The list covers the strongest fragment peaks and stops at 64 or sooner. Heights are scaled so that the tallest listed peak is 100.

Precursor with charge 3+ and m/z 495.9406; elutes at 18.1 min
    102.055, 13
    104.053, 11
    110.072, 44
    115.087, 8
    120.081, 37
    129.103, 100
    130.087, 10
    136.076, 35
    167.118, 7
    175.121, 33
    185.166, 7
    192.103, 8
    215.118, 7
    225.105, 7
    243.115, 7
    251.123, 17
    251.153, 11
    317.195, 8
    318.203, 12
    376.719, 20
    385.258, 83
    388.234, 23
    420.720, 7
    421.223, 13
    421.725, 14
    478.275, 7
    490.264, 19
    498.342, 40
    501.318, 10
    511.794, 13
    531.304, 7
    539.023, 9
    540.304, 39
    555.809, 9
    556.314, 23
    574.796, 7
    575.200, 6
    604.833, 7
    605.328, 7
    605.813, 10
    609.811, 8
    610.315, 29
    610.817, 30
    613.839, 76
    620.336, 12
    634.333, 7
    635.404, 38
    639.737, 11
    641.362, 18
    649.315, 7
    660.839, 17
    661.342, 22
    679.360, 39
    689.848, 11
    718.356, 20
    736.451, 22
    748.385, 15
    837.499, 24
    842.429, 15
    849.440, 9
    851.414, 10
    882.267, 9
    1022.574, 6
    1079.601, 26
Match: KMFGGQTTHLPLR
Certainty: 0.99
Calculated monoisotopic mass: 1484.7922 Da
Precursor error: +5.2 ppm
Share of listed intensity explained: 50%
Bond coverage: 10 of 12
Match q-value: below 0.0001
Observed mass: 1484.800 Da
Fragment assignments: 104.053 = imm M | 110.072 = imm H | 120.081 = imm F | 175.121 = y1 | 243.115 = b2-NH3 | 251.153 = int. HL | 318.203 = y5++ | 385.258 = y3 | 490.264 = precursor-NH3+++ | 498.342 = y4 | 511.794 = y9++ | 531.304 = y10-H2O++ | 540.304 = y10++ | 604.833 = y11-H2O++ | 605.328 = y11-NH3++ | 613.839 = y11++ | 635.404 = y5 | 649.315 = b6 | 679.360 = y12++ | 736.451 = y6 | 837.499 = y7 | 851.414 = b8 | 1022.574 = y9 | 1079.601 = y10

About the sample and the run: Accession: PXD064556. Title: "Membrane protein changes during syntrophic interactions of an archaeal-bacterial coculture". Species listed for the study: Nitratidesulfovibrio vulgaris str. Hildenborough and Methanococcus maripaludis S2. Sample details: material: whole cells; medium: CCMA medium, anaerobic, 37 °C; time: stationary phase. Proteins were subjected to digestion with trypsin. Peptides were fragmented with HCD and the spectra were recorded on Orbitrap Exploris 480.